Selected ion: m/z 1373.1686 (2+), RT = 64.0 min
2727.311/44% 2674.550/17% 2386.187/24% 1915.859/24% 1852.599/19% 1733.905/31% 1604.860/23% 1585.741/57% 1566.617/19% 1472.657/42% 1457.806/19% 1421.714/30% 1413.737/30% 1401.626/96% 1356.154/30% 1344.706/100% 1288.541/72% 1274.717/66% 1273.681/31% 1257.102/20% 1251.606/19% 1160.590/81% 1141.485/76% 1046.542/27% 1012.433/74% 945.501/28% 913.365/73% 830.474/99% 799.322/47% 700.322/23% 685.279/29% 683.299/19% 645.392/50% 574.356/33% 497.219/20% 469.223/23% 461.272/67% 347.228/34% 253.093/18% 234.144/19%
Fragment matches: 234.14 y2 +SK, 347.23 y3 +L, 461.27 y4 +N, 574.36 y5 +L, 645.39 y6 +A, 830.47 y8 +GQ, 945.50 y9 +D, 1046.54 y10 +T, 1160.59 y11 +N, 1273.68 y12 +I, 1344.71 y13 +A, 1457.81 y14 +I, 1604.86 y15 +F, 1733.91 y16 +E, 2386.19 y22, 497.22 b4, 685.28 b6 +GM, 799.32 b7 +N, 913.37 b8 +N, 1012.43 b9 +V, 1141.49 b10 +E, 1288.54 b11 +F, 1401.63 b12 +I, 1472.66 b13 +A, 1585.74 b14 +I, 1915.86 b17 +NTD, 469.22 a4, 253.09 internal-DH
Ranked matches:
1) MIDHGMNNVEFIAINTDGQALNLSK, 99%
PTMs: none; Chemical formula: C117H189N33O39S2; Calculated mass: 2744.3262 Da; Explained intensity: 80%; Bonds covered: 19 of 24; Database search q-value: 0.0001; Measured neutral mass: 2744.323 Da; Order not shown by the fragments: M1-D3, G5-M6, G18-Q19, S24-K25

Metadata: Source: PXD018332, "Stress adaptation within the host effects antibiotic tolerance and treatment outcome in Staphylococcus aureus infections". Species: Staphylococcus aureus. Experimental condition: extract: insoluble protein fraction, trypsin digest. Peptides were generated by digestion with trypsin. Mass spectrometer used: Q Exactive.